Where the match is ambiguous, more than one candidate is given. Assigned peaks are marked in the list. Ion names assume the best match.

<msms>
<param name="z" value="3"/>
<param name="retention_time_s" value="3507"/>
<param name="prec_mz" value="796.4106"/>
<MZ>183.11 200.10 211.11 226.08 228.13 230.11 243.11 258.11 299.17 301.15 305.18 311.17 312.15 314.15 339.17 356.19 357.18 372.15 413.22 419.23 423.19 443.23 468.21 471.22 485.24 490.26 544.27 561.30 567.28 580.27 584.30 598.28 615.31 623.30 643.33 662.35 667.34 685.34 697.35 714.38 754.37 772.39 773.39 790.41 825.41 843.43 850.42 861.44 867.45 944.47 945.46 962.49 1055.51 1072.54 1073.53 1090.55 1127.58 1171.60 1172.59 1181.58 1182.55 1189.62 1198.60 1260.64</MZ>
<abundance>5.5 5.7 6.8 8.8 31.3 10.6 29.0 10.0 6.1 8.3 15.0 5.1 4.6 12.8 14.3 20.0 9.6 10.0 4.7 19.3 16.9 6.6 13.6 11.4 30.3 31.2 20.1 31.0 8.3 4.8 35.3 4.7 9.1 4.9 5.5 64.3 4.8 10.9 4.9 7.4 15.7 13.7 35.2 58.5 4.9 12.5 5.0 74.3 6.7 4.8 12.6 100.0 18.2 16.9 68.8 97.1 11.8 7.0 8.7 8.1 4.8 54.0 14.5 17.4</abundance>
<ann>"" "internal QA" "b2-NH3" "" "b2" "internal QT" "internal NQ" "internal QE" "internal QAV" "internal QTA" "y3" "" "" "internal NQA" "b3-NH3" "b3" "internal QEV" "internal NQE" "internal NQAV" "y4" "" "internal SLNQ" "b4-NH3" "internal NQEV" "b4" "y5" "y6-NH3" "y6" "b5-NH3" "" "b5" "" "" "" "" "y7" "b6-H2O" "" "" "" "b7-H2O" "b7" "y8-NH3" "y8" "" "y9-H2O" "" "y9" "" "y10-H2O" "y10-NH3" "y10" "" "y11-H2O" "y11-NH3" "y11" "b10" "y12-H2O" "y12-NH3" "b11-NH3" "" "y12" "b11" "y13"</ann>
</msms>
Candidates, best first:
* LNQEVTSLNQAVQTAQTAANSAK | confident
Precursor mass error: +0.5 ppm
Share of listed intensity explained: 89%
Bond coverage: 16 of 22
Protein: Nucleoprotein TPR/MLP1 domain-containing protein (SMACR_00642, A0A8S8ZY40)
Protein positions: 157-179
Precursor neutral mass: 2386.210 Da
Order not shown by the fragments: L1-N2, T6-S7, L8-Q10, S21-K23

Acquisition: Sample species: Sordaria macrospora. Recorded for this sample: strain: R19027 (wild type); genotype: wild type; genome: PRJNA391581; material: mycelium; time: 7 days; medium: BMM liquid medium; method: trypsin digestion, pH 8. Digestion enzyme: trypsin.